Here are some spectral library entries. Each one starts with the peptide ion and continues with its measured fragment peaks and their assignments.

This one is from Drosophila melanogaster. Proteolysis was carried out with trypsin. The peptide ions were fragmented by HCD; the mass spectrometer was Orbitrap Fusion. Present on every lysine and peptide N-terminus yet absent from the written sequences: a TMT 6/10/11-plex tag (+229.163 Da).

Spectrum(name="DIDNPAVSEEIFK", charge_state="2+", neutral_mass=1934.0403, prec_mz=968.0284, mz=[169.097,173.149,175.119,175.156,176.159,186.152,188.159,212.102,217.082,230.169,247.196,248.180,268.165,273.212,345.196,346.123,376.274,392.704,398.165,428.222,430.285,458.280,475.306,501.322,523.342,572.301,573.306,590.333,613.281,636.426,642.327,659.354,670.322,687.349,726.364,747.459,765.469,784.401,827.444,838.411,855.439,894.511,926.511,954.507,959.019,959.513,963.532,981.542,1023.527,1041.538,1080.610,1151.646,1152.568,1170.580,1230.690,1248.700,1282.590,1299.622,1345.714,1362.743,1412.705,1477.771,1590.844,1777.917], intensity=[4,2,4,3,4,3,4,3,3,65,3,5,3,9,54,5,43,3,3,3,17,16,5,5,43,3,100,3,7,20,4,11,9,58,2,2,15,16,9,5,38,9,8,24,4,10,3,37,2,5,14,7,3,7,3,27,2,14,3,11,6,4,3,7], assignment=["internal PA","","","","","","","internal NP","internal SE","cleaved tag","","","internal PAV","","b1","internal SEE","y1","","internal DNPA","","a2","b2","","","y2","","b3","","internal PAVSEE","y3","","a4","b4-NH3","b4","","y4-H2O","y4","b5","a6","b6-NH3","b6","y5","a7","b7","parent-H2O(2+)","parent-NH3(2+)","y6-H2O","y6","b8-H2O","b8","y7","y8","b9-H2O","b9","y9-H2O","y9","b10-NH3","b10","y10-NH3","y10","b11","y11","y12",""])
Probability: 0.99

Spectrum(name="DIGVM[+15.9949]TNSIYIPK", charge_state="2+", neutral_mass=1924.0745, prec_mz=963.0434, mz=[136.075,173.149,175.118,176.159,186.152,188.159,230.169,248.180,273.211,315.258,317.201,344.211,345.196,376.274,381.205,430.284,458.280,472.324,473.327,479.746,491.261,500.267,515.301,523.261,523.342,532.265,586.374,586.410,614.368,697.406,735.422,749.473,761.403,798.452,862.451,862.558,912.497,922.037,931.043,949.587,955.533,976.489,981.518,999.527,1001.506,1045.514,1063.526,1063.630,1084.614,1094.602,1112.610,1158.595,1164.675,1176.605,1247.685,1258.649,1275.674,1339.668,1388.757,1452.756], intensity=[6,2,3,2,2,3,40,4,5,2,2,1,24,16,2,12,13,3,100,1,3,3,18,2,3,5,27,9,22,9,2,8,4,3,2,3,6,2,21,2,2,3,4,12,3,2,5,4,4,4,10,2,1,4,2,2,16,5,6,2], assignment=["immonium Y","","","","","","cleaved tag","","","","a1","","b1","y1","","a2","b2","","y2","","","","b3","","","","a4","y3","b4","b5-CH4SO","","y4","b5","b6-CH4SO","b6","y5","b7-CH4SO","","parent-CH4SO(2+)","y6","","b7","","b8-CH4SO","","b8-H2O","b8","y7","","","b9-CH4SO","b9-H2O","y8","b9","","","b10-CH4SO","b10","b11-CH4SO","b11"])
Probability: 0.99

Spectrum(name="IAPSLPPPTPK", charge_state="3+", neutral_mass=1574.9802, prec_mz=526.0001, mz=[136.075,169.097,199.107,226.118,230.170,237.167,293.181,315.259,332.160,343.253,358.228,360.715,374.712,376.275,384.744,414.290,433.270,444.276,472.271,472.323,473.327,557.360,570.380,574.375,580.365,584.354,585.355,586.411,598.375,643.433,671.428,683.464,693.448,711.459,720.423,730.465,748.418,768.480,819.491,829.533,847.486,916.508,934.518,973.529,991.539], intensity=[34,1,1,3,14,14,2,1,1,3,3,1,2,20,5,5,1,2,29,2,100,15,1,2,3,2,69,2,7,6,5,5,1,7,8,13,42,3,1,3,6,1,4,5,12], assignment=["","internal AP","internal PT","","cleaved tag","y2(2+)","","a1","","b1","","","","y1","y5(2+)","b2","y6(2+)","","","","y2","","a4","y3","b4-H2O","","","","b4","","y4","a5","b5-H2O","b5","","","","y5","","","","","","",""])
Probability: 0.99